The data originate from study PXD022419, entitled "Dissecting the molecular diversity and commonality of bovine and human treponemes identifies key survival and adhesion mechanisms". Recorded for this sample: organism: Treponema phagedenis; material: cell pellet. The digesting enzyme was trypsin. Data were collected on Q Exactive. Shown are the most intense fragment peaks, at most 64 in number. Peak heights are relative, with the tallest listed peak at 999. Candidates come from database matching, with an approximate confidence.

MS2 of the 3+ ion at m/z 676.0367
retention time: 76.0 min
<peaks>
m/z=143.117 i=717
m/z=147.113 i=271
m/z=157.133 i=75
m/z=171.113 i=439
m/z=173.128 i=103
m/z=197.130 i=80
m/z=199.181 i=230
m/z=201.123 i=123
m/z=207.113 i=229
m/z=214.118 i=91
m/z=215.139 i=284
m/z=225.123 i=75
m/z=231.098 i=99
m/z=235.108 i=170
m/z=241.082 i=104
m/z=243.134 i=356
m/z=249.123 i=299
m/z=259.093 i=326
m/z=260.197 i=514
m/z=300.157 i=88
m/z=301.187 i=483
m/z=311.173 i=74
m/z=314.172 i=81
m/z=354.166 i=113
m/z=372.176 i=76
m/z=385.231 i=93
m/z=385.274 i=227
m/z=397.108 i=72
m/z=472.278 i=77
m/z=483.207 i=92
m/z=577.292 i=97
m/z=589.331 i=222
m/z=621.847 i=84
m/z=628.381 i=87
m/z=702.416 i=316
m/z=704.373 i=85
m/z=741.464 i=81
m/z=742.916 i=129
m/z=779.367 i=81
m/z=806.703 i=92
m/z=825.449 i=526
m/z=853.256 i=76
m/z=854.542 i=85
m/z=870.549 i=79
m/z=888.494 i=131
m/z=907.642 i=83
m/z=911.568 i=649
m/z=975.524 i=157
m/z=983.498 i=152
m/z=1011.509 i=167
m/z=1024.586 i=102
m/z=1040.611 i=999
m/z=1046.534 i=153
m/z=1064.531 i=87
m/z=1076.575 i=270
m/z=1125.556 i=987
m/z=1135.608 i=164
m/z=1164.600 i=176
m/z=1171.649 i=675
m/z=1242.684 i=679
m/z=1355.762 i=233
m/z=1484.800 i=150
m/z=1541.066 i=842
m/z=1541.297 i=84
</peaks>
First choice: AVEEIELAMEGLLRPDLK
Confidence in the match: 0.99
Modifications: none
Formula: C89H152N22O29S
Theoretical neutral mass: 2025.0816 Da
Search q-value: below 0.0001
Precursor neutral mass: 2025.088 Da
Fragment ions: y9 (1040.611), a2 (143.117), y11 (1242.684), y10 (1171.649), y8 (911.568), y2 (260.197), b2 (171.113), y1 (147.113), y12 (1355.762), y13 (1484.800), y13^2 (742.916), internal EEI-18 (354.166), b3 (300.157), y5 (628.381), y7 (854.542), y11^2 (621.847), y6 (741.464), internal ELA (314.172), y4 (472.278), internal EEI (372.176)